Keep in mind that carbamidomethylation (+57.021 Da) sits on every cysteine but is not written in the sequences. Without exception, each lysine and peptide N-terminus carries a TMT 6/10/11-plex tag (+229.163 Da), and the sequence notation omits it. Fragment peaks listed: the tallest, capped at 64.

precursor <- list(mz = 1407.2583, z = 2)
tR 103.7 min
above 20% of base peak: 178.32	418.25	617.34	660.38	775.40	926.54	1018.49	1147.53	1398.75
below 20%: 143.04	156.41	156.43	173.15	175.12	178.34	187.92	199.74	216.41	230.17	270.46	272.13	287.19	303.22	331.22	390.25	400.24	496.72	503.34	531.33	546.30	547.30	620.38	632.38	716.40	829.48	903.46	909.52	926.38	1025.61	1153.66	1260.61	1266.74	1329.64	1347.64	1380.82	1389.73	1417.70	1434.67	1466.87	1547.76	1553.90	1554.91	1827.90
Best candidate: TSIEDQDELSSLLQVPLVAGTVNR (confident, 99%)
Mods: only the fixed ones; Mass error: -0.0 ppm; Matched intensity: 85%; Cleavages seen: 20 of 23; Source protein: Eukaryotic translation initiation factor 6 (EIF6, P56537); Order not shown by the fragments: G20-N23
Peak identities:
175.12  y(1)
546.30  y(5)
617.34  y(6)
716.40  y(7)
829.48  y(8)
926.54  y(9)
1025.61  y(10)
1153.66  y(11)
1266.74  y(12)
1466.87  y(14)
1553.90  y(15)
331.22  b(1)
418.25  b(2)
531.33  b(3)
660.38  b(4)
775.40  b(5)
903.46  b(6)
1018.49  b(7)
1147.53  b(8)
1260.61  b(9)
1347.64  b(10)
1434.67  b(11)
1547.76  b(12)
272.13  y(2)-NH3
909.52  y(9)-NH3
400.24  b(2)-H2O
1329.64  b(10)-H2O
303.22  a(1)
390.25  a(2)
503.34  a(3)
632.38  a(4)
1398.75  p-NH3(2+)
230.17  cleaved tag
1554.91  y(15) 13C

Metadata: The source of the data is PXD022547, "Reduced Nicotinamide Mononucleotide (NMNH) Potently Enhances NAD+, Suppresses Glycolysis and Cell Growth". The sample was taken from Homo sapiens. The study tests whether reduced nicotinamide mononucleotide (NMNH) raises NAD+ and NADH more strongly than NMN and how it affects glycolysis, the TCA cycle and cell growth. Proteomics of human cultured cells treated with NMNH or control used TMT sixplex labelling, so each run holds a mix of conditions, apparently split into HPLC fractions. The sample: material: cultured cells. The protease here was trypsin. The spectra come from Orbitrap Fusion Lumos, and fragmentation was by HCD.